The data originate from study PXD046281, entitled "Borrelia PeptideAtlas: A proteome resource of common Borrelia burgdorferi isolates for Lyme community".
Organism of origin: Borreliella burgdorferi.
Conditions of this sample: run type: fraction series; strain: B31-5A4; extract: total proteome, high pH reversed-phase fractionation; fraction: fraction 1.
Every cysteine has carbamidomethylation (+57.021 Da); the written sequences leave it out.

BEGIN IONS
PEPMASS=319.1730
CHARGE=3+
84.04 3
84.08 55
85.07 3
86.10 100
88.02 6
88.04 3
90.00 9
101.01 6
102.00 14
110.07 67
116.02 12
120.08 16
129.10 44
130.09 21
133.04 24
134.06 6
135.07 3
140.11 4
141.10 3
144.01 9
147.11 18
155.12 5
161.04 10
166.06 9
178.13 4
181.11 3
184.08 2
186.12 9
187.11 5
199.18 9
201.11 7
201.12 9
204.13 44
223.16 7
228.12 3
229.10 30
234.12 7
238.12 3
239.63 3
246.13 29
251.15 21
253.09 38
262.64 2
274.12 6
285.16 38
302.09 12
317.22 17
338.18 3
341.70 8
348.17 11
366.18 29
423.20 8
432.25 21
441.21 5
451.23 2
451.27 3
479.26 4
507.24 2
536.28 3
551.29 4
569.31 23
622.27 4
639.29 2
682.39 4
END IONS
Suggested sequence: CLLHDIGK, probability 99%
Modifications: only the fixed ones; Chemical formula: C41H70N12O12S; Mass error: +1.5 ppm; Bond coverage: 6 of 7
Fragment annotation:
m/z 147.11: y1 +K
m/z 204.13: y2 +G
m/z 317.22: y3 +I
m/z 432.25: y4 +D
m/z 569.31: y5 +H
m/z 285.16: y5^2
m/z 682.39: y6 +L
m/z 341.70: y6^2
m/z 274.12: b2 +CL
m/z 262.64: b4^2 +LH
m/z 639.29: b5 +D
m/z 129.10: y1-18
m/z 130.09: y1-17
m/z 186.12: y2-18
m/z 187.11: y2-17
m/z 551.29: y5-18
m/z 133.04: a1
m/z 246.13: a2
m/z 223.16: internal-LH-28
m/z 251.15: internal-LH
m/z 253.09: internal-HD
m/z 366.18: internal-LHD
m/z 423.20: internal-HDIG
m/z 479.26: internal-LLHD
m/z 84.08: Imm-K-17
m/z 86.10: Imm-L/I
m/z 88.04: Imm-D
m/z 110.07: Imm-H